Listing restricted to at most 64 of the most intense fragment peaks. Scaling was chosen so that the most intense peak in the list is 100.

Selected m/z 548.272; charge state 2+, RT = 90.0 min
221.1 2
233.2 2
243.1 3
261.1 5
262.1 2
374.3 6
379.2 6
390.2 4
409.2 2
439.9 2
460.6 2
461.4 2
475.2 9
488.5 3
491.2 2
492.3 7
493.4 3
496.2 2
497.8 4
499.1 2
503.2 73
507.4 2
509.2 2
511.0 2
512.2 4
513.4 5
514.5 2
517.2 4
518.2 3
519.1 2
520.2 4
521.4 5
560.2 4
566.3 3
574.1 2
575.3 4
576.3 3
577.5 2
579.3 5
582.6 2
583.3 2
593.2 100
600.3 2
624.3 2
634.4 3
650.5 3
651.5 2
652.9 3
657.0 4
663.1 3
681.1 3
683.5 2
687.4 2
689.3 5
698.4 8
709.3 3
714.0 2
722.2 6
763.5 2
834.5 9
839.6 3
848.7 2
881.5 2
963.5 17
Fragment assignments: y3 +FEN = 409.2; y4 +S = 496.2; y5 +P = 593.2; y6 +E = 722.2; b2 +FL = 261.1; b3 +L = 374.3; b4 +E = 503.2; b5 +P = 600.3; b6 +S = 687.4; b7 +F = 834.5; b8 +E = 963.5; y5-H2O = 575.3; b2-H2O = 243.1; a4 = 475.2
Call: FLLEPSFEN
ID confidence: very strong
Modified residues: none; Intensity explained: 61%; Backbone bonds with an ion: 7 of 8; Protein match: Uncharacterized protein (mhp107, Q601U4); Residues: 968-976; Taxon: Mesomycoplasma hyopneumoniae; Measured neutral mass: 1094.529 Da; Order not fixed by the main ion series: F1-L2

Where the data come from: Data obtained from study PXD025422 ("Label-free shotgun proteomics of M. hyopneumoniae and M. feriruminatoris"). Species in the dataset: Mesomycoplasma hyopneumoniae 232 and Mycoplasma feriruminatoris. Recorded for this sample: strain: 232; material: cells; medium: Hayflick medium without glucose with 0.5% sodium pyruvate; time: 48 h growth. Digestion enzyme: trypsin. Setup: LTQ Orbitrap Velos, CID. Expect fragment mass errors of up to 0.5 m/z.